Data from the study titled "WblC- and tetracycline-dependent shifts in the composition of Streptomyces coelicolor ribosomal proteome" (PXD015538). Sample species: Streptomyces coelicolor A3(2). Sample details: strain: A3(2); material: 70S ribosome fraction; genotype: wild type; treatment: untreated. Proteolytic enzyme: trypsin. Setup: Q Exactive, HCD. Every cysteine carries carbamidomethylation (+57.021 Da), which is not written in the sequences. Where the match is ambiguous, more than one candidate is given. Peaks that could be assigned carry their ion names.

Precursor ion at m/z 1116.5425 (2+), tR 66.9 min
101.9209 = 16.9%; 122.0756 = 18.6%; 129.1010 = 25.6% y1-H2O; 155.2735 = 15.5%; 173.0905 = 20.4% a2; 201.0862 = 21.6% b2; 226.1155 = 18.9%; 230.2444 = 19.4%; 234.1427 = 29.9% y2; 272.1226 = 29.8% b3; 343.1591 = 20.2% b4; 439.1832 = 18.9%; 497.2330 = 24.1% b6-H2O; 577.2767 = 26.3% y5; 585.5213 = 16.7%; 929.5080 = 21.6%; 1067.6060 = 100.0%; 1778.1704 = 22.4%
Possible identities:
#1 AEAATAAGADIVGSDELIDEVSK - 60%